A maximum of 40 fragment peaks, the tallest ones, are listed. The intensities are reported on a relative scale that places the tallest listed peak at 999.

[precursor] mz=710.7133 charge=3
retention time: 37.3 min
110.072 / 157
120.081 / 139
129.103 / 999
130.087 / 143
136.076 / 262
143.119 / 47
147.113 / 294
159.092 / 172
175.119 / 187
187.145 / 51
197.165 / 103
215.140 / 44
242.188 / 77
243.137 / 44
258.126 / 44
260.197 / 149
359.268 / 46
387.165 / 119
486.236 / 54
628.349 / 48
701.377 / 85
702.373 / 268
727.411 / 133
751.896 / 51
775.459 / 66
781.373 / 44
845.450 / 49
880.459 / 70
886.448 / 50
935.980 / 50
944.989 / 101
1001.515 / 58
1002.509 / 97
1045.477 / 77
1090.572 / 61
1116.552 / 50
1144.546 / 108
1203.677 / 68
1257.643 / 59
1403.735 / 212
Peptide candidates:
  KIEAWVPGSGRNPDTYVLK (0.90)
Modifications: none
Share of listed intensity explained: 71%
Measured neutral mass: 2129.118 Da
Assignments: 129.103 = y1-18 | 147.113 = y1 | 702.373 = y13(2+) | 136.076 = Imm-Y | 1403.735 = y13 | 159.092 = Imm-W | 260.197 = y2 | 130.087 = y1-17 | 727.411 = b6 | 387.165 = int EAW | 944.989 = y17(2+) | 242.188 = b2 | 880.459 = y16(2+) | 1001.515 = y18(2+) | 486.236 = int EAWV | 751.896 = y14(2+) | 935.980 = b17(2+) | 886.448 = b16(2+) | 628.349 = b5 | 359.268 = y3 | 243.137 = int IE | 258.126 = int AW | 215.140 = int IE-28

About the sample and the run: Enzyme: trypsin. Which fragmentation method? HCD.